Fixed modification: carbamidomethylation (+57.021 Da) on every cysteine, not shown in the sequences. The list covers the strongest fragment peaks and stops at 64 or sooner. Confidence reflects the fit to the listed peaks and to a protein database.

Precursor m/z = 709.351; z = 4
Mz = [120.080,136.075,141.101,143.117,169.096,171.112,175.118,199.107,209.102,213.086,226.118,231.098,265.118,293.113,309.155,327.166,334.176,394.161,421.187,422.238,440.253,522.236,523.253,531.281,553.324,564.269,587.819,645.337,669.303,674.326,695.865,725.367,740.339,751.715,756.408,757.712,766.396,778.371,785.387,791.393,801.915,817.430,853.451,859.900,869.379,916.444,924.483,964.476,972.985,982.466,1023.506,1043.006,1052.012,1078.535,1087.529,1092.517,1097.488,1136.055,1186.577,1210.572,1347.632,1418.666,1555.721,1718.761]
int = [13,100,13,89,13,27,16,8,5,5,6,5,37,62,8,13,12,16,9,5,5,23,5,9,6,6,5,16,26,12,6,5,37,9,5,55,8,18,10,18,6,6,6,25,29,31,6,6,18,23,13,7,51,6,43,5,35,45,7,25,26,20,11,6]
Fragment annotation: immonium F at 120.080, immonium Y at 136.075, internal PA-CO at 141.101, a2 at 143.117, internal PA at 169.096, b2 at 171.112, y1 at 175.118, internal TP at 199.107, internal HA at 209.102, internal ET-H2O at 213.086, internal PAG at 226.118, internal ET at 231.098, internal YE-CO at 265.118, internal YE at 293.113, internal TPAG at 327.166, b3 at 334.176, internal YET at 394.161, y3 at 421.187, y4 at 522.236, b5 at 564.269, y5 at 669.303, y11++ at 674.326, y19+++ at 725.367, y6 at 740.339, y20+++ at 757.712, y13++ at 778.371, y21+++ at 791.393, y14++ at 859.900, y7 at 869.379, y15++ at 916.444, y16-NH3++ at 964.476, y16++ at 972.985, y8 at 982.466, y17++ at 1023.506, y18-H2O++ at 1043.006, y18++ at 1052.012, y19-H2O++ at 1078.535, y19++ at 1087.529, y9 at 1097.488, y20++ at 1136.055, y21++ at 1186.577, y10 at 1210.572, y11 at 1347.632, y12 at 1418.666, y13 at 1555.721, y14 at 1718.761
Top candidate: GIYETPAGTILYHAHLDIEAFTMDR, firm
PTMs: none
Calculated mass: 2833.3745 Da
Explained intensity: 90%
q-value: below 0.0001
Order not fixed by the main ion series: G1-I2, M23-D24

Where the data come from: The sample comes from Mus musculus. Recorded for this sample: material: liver; extract: carbamyl-lysine peptide immunoenrichment. The enzyme used for digestion was trypsin. Measured on Orbitrap Fusion Lumos (HCD).